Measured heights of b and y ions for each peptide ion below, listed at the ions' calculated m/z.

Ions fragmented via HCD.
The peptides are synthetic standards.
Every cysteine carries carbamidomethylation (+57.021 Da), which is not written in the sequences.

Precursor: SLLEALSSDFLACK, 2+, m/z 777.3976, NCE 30
147.113 / 14 (y1)
201.123 / 50 (b2)
307.143 / 22 (y2)
314.207 / 25 (b3)
378.181 / 22 (y3)
443.250 / 23 (b4)
514.287 / 27 (b5)
840.392 / 27 (y7)
916.462 / 29 (b9)
927.424 / 100 (y8)
1040.508 / 53 (y9)
1111.545 / 65 (y10)
1240.588 / 40 (y11)
1353.672 / 21 (y12)

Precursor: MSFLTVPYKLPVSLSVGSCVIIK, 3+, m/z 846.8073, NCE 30
147.113 / 18 (y1)
219.080 / 9 (b2)
260.197 / 16 (y2)
366.148 / 29 (b3)
373.281 / 10 (y3)
479.232 / 13 (b4)
679.348 / 9 (b6)
719.412 / 15 (y6)
776.433 / 100 (y7)
875.502 / 35 (y8)
930.537 / 55 (y17++)
962.534 / 68 (y9)
980.071 / 14 (y18++)
1075.618 / 11 (y10)
1162.650 / 30 (y11)
1180.643 / 12 (b10)
1358.771 / 56 (y13)
1471.855 / 10 (y14)

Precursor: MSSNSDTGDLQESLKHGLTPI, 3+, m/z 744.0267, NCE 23
132.102 / 8 (y1)
219.080 / 44 (b2)
229.155 / 100 (y2)
330.202 / 12 (y3)
420.155 / 13 (b4)
668.385 / 14 (y12++)
754.409 / 15 (y14++)
804.933 / 27 (y15++)
862.447 / 30 (y16++)
905.963 / 57 (y17++)
950.939 / 24 (b18++)
962.984 / 27 (y18++)
1001.463 / 30 (b19++)
1006.500 / 97 (y19++)
1050.016 / 54 (y20++)

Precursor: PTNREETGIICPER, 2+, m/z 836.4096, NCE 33
175.119 / 64 (y1)
199.108 / 28 (b2)
469.252 / 24 (b4)
561.245 / 30 (y4)
828.385 / 100 (b7)
844.435 / 30 (y7)
945.482 / 56 (y8)
998.490 / 35 (b9)
1074.525 / 27 (y9)
1111.574 / 48 (b10)
1203.567 / 34 (y10)
1497.700 / 35 (b13)

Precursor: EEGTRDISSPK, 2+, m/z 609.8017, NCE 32
147.113 / 12 (y1)
244.166 / 100 (y2)
259.092 / 8 (b2)
316.114 / 1 (b3)
331.198 / 17 (y3)
418.230 / 7 (y4)
444.707 / 1 (b8++)
452.248 / 1 (y8++)
480.759 / 22 (y9++)
531.314 / 15 (y5)
545.280 / 23 (y10++)
573.263 / 2 (b5)
646.341 / 4 (y6)
688.290 / 21 (b6)
801.374 / 6 (b7)
888.406 / 12 (b8)
960.511 / 5 (y9)
975.438 / 61 (b9)
1072.491 / 2 (b10)

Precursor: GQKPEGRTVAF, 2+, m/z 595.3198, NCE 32
166.086 / 3 (y1)
186.087 / 8 (b2)
237.123 / 1 (y2)
314.182 / 1 (b3)
411.235 / 1 (b4)
427.728 / 1 (b8++)
438.732 / 4 (y8++)
477.262 / 2 (b9++)
502.780 / 11 (y9++)
512.780 / 2 (b10++)
540.278 / 1 (b5)
566.809 / 1 (y10++)
593.341 / 1 (y5)
650.362 / 6 (y6)
753.400 / 1 (b7)
779.405 / 4 (y7)
854.448 / 1 (b8)
876.457 / 100 (y8)
953.516 / 1 (b9)
1004.552 / 9 (y9)
1024.553 / 1 (b10)

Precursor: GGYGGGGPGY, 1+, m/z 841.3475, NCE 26
239.103 / 2 (y2)
278.114 / 1 (b3)
335.135 / 2 (b4)
336.155 / 100 (y3)
392.156 / 2 (b5)
393.177 / 52 (y4)
449.178 / 6 (b6)
450.198 / 23 (y5)
506.199 / 23 (b7)
507.220 / 22 (y6)
564.241 / 36 (y7)
603.252 / 7 (b8)
660.274 / 20 (b9)
727.305 / 19 (y8)
784.326 / 3 (y9)

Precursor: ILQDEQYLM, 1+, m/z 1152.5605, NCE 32
150.058 / 13 (y1)
227.175 / 81 (b2)
263.142 / 15 (y2)
355.234 / 100 (b3)
470.261 / 79 (b4)
599.304 / 82 (b5)
727.362 / 88 (b6)
890.425 / 88 (b7)

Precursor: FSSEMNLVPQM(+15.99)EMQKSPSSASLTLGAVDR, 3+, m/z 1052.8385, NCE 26
175.119 / 8 (y1)
451.182 / 3 (b4)
517.273 / 3 (y5)
630.357 / 3 (y6)
637.341 / 3 (y13++)
696.266 / 3 (b6)
731.405 / 3 (y7)
744.904 / 3 (y15++)
809.350 / 8 (b7)
908.418 / 11 (b8)
942.420 / 3 (b16++)
1012.493 / 4 (y19++)
1076.522 / 4 (y20++)
1125.049 / 100 (y21++)
1174.583 / 17 (y22++)
1231.125 / 6 (y23++)
1273.675 / 14 (y13)
1288.146 / 7 (y24++)
1353.667 / 5 (y25++)
1360.707 / 9 (y14)

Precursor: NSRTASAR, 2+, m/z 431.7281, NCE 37
175.119 / 100 (y1)
202.082 / 12 (b2)
246.156 / 9 (y2)
331.191 / 8 (y6++)
333.188 / 29 (y3)
358.183 / 12 (b3)
374.707 / 11 (y7++)
404.225 / 44 (y4)
459.231 / 5 (b4)
505.273 / 94 (y5)
530.268 / 10 (b5)
617.300 / 25 (b6)
688.337 / 19 (b7)

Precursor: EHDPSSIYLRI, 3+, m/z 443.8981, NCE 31
132.102 / 29 (y1)
267.109 / 18 (b2)
288.203 / 18 (y2)
382.136 / 38 (b3)
401.287 / 47 (y3)
564.350 / 100 (y4)
653.253 / 12 (b6)
677.434 / 11 (y5)
764.466 / 7 (y6)